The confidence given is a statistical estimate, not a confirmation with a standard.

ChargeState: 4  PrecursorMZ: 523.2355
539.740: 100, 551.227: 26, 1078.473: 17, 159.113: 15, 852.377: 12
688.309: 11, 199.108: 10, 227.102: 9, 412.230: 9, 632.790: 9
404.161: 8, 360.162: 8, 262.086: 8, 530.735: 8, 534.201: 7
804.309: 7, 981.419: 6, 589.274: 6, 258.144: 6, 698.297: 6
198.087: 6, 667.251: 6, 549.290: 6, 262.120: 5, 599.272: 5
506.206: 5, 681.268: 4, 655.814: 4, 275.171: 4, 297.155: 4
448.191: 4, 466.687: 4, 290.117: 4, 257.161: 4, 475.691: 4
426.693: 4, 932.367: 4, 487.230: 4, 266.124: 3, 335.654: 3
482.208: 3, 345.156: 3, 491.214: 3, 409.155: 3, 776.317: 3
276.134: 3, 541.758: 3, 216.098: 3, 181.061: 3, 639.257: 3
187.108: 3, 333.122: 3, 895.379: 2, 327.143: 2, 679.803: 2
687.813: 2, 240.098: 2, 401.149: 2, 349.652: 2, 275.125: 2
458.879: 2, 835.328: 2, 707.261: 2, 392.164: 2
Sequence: AAM(ox)NFFQSVPEC(pam)EHHQK
Estimated probability: 0.75
Also possible: none
Fragment assignments:
internal-SV-CO 159.11
internal-SV 187.11
internal-QS-H2O 198.09
internal-PE-CO 199.11
internal-QS 216.10
internal-PE 227.10
y2-H2O 257.16
y2-NH3 258.14
internal-M(ox)N 262.09
a3 262.12
internal-HQ 266.12
internal-HH 275.13
y2 275.17
internal-FQ 276.13
b3 290.12
internal-AM(ox)N 333.12
y8³⁺ 360.16
internal-PEC(pam) 401.15
b4 404.16
internal-M(ox)NF 409.16
y3 412.23
y6²⁺ 426.69
y7-H2O²⁺ 482.21
b5-CH4SO 487.23
y7²⁺ 491.21
y8-H2O²⁺ 530.74
b5-NH3 534.20
y8²⁺ 539.74
y4 549.29
b5 551.23
y9²⁺ 589.27
y10²⁺ 632.79
internal-PEC(pam)EH 667.25
b6-NH3 681.27
y11-H2O²⁺ 687.81
y11-NH3²⁺ 688.31
b6 698.30
internal-PEC(pam)EHH 804.31
y6 852.38
b8-H2O 895.38
y7 981.42
y8 1078.47

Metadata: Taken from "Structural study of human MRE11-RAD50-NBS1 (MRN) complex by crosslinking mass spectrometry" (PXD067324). The sample originates from Homo sapiens. Proteolytic enzyme: trypsin. Recorded on Orbitrap Exploris 480. Processing: isotope clusters collapsed and converted to charge 1; other peaks left as measured.